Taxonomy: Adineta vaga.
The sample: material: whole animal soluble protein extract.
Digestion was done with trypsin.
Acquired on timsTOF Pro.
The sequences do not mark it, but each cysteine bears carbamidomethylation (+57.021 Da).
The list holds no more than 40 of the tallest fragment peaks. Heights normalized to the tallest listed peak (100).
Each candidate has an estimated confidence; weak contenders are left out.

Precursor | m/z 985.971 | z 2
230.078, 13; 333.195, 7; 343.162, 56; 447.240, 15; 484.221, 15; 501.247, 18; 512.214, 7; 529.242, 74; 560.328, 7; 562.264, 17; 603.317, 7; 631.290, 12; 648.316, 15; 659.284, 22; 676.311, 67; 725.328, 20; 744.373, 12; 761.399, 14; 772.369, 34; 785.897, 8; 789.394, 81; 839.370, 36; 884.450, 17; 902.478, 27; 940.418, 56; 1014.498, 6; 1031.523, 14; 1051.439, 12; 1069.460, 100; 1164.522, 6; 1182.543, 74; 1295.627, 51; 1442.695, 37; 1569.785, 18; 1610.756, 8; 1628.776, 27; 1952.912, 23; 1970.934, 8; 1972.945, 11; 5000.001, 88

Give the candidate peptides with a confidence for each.
DNLWFLIETNYDNWK
Posterior probability: 0.99

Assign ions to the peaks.
m/z 333.195: y2
m/z 447.240: y3
m/z 562.264: y4
m/z 725.328: y5
m/z 839.370: y6
m/z 940.418: y7
m/z 1069.460: y8
m/z 1182.543: y9
m/z 1295.627: y10
m/z 648.316: y10++
m/z 1442.695: y11
m/z 1628.776: y12
m/z 230.078: b2
m/z 343.162: b3
m/z 529.242: b4
m/z 676.311: b5
m/z 789.394: b6
m/z 902.478: b7
m/z 1031.523: b8
m/z 1610.756: y12-H2O
m/z 512.214: b4-NH3
m/z 659.284: b5-NH3
m/z 772.369: b6-NH3
m/z 1014.498: b8-NH3
m/z 501.247: a4
m/z 761.399: a6
m/z 1970.934: precursor
m/z 560.328: internal LWFL

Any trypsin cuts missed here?
Count: 0.

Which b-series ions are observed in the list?
b2, b3, b4, b5, b6, b7 and b8.

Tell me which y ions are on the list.
y2, y3, y4, y5, y6, y7, y8, y9, y10, y11 and y12.

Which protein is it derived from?
Acid ceramidase (EDS130_LOCUS13010, A0A814QFD7, Adineta ricciae), residues 303 to 317.